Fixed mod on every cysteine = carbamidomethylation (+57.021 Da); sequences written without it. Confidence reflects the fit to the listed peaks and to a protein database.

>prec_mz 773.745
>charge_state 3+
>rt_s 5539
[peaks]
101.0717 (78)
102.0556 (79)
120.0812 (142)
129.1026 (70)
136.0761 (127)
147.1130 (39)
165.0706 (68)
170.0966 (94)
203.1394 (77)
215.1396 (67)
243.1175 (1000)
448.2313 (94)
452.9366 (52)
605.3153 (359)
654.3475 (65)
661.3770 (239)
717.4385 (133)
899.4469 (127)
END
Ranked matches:
#1 ITIFLDYLQEALSSASSGYIK, 0.60
Precursor neutral mass: 2318.213 Da
Fragment matches: 101.0717 = immonium Q | 102.0556 = immonium E | 120.0812 = immonium F | 129.1026 = y1-H2O | 136.0761 = immonium Y | 147.1130 = y1 | 215.1396 = b2 | 654.3475 = y6 | 899.4469 = y9

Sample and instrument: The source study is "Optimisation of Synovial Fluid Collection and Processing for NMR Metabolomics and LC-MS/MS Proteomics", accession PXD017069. The sample was obtained from Equus caballus. The sample: material: synovial fluid; digestion: Lys-C then trypsin. Peptides were generated by digestion with trypsin. MS/MS acquired on Q Exactive.